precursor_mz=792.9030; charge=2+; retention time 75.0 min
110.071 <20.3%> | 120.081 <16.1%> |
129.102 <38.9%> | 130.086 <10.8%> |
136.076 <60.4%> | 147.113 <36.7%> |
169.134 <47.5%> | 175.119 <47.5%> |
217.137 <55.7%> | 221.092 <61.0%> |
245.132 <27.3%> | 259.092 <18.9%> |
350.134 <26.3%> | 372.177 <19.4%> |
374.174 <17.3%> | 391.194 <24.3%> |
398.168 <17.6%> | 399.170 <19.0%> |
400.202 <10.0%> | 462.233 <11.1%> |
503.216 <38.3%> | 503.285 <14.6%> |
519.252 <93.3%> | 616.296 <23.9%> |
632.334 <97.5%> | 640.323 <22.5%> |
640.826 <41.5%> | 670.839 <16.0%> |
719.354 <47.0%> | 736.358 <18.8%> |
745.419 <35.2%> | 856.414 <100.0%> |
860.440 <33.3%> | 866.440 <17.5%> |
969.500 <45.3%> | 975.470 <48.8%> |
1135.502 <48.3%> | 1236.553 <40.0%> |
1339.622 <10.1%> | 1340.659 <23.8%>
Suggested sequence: LMEELIHSEEQVK (confident)
Chemical formula: C68H113N17O24S | Monoisotopic mass: 1583.7865 Da | Explained intensity: 50% | Protein match: Uncharacterized protein (NEMVEDRAFT_v1g42342, A7SJS7) | Residues: 82-94 | Protein's organism: Nematostella vectensis | Measured neutral mass: 1583.791 Da | Stretches of unproven order: E10-Q11
Peaks accounted for:
110.071 <20.3%> "Imm-H" | 120.081 <16.1%> "?" |
129.102 <38.9%> "y1-H2O" | 130.086 <10.8%> "y1-NH3" |
136.076 <60.4%> "?" | 147.113 <36.7%> "y1" |
169.134 <47.5%> "?" | 175.119 <47.5%> "?" |
217.137 <55.7%> "a2" | 221.092 <61.0%> "?" |
245.132 <27.3%> "b2" | 259.092 <18.9%> "EE internal" |
350.134 <26.3%> "?" | 372.177 <19.4%> "EEL internal" |
374.174 <17.3%> "b3" | 391.194 <24.3%> "?" |
398.168 <17.6%> "?" | 399.170 <19.0%> "?" |
400.202 <10.0%> "?" | 462.233 <11.1%> "?" |
503.216 <38.3%> "b4" | 503.285 <14.6%> "y4" |
519.252 <93.3%> "?" | 616.296 <23.9%> "b5" |
632.334 <97.5%> "y5" | 640.323 <22.5%> "?" |
640.826 <41.5%> "?" | 670.839 <16.0%> "y11++" |
719.354 <47.0%> "y6" | 736.358 <18.8%> "y12++" |
745.419 <35.2%> "?" | 856.414 <100.0%> "y7" |
860.440 <33.3%> "?" | 866.440 <17.5%> "b7" |
969.500 <45.3%> "y8" | 975.470 <48.8%> "?" |
1135.502 <48.3%> "?" | 1236.553 <40.0%> "?" |
1339.622 <10.1%> "b11" | 1340.659 <23.8%> "y11"

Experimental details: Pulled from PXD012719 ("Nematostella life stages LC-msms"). Taxon: Nematostella vectensis. Protease used: trypsin. Tandem mass spectra were obtained on Q Exactive by means of HCD fragmentation.